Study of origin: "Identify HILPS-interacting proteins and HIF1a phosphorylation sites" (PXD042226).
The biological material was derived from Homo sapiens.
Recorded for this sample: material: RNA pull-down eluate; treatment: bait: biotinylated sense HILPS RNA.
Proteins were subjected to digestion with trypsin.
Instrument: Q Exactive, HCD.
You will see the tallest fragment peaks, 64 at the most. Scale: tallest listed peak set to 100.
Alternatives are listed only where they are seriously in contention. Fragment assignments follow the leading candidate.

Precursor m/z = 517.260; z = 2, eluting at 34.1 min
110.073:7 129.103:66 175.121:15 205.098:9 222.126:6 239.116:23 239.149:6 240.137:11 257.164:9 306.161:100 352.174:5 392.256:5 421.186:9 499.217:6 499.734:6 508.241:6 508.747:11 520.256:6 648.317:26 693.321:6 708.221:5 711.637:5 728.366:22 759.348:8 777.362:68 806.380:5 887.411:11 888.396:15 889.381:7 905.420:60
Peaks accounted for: 175.121 y1 +R | 306.161 y2 +M | 777.362 y6 | 905.420 y7 +Q | 257.164 b2 +KQ | 728.366 b6 | 759.348 y6-H2O | 887.411 y7-H2O | 888.396 y7-NH3 | 239.149 b2-H2O | 240.137 b2-NH3 | 508.747 precursor-NH3^2
Proposed sequence: KQVDEQMR
Confidence: 98%
Runners-up: none
Molecular formula: C41H72N14O15S
Calculated mass: 1032.5022 Da
Bonds covered: 4 of 7
Protein: SLIT and NTRK-like protein 6 (SLITRK6, Q9H5Y7)
Protein positions: 642-649
Organism: Homo sapiens
Residues whose order the peaks leave open: V3-Q6